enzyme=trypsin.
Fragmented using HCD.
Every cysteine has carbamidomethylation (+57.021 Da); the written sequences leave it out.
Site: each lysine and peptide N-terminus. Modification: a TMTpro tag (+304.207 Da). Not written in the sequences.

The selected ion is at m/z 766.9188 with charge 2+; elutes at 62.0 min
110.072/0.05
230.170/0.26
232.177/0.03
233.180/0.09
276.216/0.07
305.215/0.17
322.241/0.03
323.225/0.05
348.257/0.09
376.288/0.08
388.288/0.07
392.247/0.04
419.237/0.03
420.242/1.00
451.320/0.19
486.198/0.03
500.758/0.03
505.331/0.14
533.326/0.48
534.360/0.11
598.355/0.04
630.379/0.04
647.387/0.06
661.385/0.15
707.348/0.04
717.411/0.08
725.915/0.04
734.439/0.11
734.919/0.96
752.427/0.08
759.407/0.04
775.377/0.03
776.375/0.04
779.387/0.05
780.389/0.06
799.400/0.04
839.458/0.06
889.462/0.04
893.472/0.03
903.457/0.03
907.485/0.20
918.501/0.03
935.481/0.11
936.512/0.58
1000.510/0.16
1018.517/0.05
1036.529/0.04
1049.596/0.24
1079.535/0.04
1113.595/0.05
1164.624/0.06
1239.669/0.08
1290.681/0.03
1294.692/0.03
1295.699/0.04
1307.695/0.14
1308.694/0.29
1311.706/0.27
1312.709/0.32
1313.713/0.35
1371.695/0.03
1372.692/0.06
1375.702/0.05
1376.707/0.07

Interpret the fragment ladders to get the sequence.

Since the precursor at m/z 766.9188 has charge 2+, its neutral mass is 1531.823 Da.

y series, C-terminal residue first, counted from water plus a proton (19.018):
y1 451.320: +432.302 = K(+304.21)
y2 598.355: +147.035 = M(+15.99)
y? 903.457: +305.102 = a gap, left open
y? 1000.510: +97.053 = P
y? 1113.595: +113.085 = L/I
The whole peptide (MH+) lies 419.24 above the last y ion, matching D with the terminal +304.21

b ladder from the N-terminus, baseline proton = 1.007:
b1 420.242: +419.235 = D with the terminal +304.21
b2 533.326: +113.084 = L/I
b3 630.379: +97.053 = P
b4 717.411: +87.032 = S
b? 935.481: +218.070 = a gap, perhaps A + M(+15.99), or M + S
Whole peptide (MH+, less water) minus the last b ion: 579.34 = a gap, perhaps K(+304.21) + M(+15.99)

Partial sequence: DLPS<gap 218.070>M(ox)K. Mass does not tell L from I, so L stands for either.

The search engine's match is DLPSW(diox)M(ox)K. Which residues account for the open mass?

Gap 218.070 -> W(diox) (218.069)
Calculated mass 1531.820 Da; observed 1531.823 Da.

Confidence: highly likely, 90%
Ions assigned: intact tag at 305.215; a1 at 392.247; b1 at 420.242; y1 at 451.320; y5²⁺ at 500.758; a2 at 505.331; b2 at 533.326; y2-CH4SO at 534.360; y2 at 598.355; b3 at 630.379; b4 at 717.411; prec-CH4SO²⁺ at 734.919; y3-CH4SO at 752.427; y3-NH3 at 799.400; y4-CH4SO at 839.458; y4 at 903.457; a5 at 907.485; b5 at 935.481; y5-CH4SO at 936.512; y5 at 1000.510; b6-CH4SO at 1018.517; y6-CH4SO at 1049.596; y6 at 1113.595